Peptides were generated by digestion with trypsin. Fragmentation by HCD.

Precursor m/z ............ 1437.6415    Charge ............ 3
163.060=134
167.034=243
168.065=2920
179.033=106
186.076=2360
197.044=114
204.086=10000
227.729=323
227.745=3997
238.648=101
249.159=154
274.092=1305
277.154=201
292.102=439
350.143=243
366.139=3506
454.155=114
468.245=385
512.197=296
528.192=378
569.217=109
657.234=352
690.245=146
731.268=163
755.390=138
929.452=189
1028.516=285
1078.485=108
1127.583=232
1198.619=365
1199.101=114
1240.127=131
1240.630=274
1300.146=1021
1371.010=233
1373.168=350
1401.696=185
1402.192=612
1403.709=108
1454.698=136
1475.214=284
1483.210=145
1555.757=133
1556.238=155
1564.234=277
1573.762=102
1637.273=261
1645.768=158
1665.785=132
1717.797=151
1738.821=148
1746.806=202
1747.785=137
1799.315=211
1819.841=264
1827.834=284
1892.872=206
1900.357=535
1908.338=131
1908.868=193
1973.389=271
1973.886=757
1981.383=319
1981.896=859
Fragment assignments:
y4: 468.245
y7: 755.390
b2: 277.154
b7: 929.452
b8: 1028.516
b9: 1127.583
b10: 1198.619
a2: 249.159
HexNAc-2H2O oxonium: 168.065
HexNAc-H2O oxonium: 186.076
HexNAc oxonium: 204.086
HexHexNAc oxonium: 366.139
HexHexNAcFuc oxonium: 512.197
Hex2HexNAc oxonium: 528.192
Y1^2: 1300.146
Y1+Fuc^2: 1373.168
Y2^2: 1401.696
ID: YIITWDHVVALSNESTVTGYK with an N-glycan of about 1915 Da, composition not settled
Certainty: 0.90
Precursor neutral mass: 4309.903 Da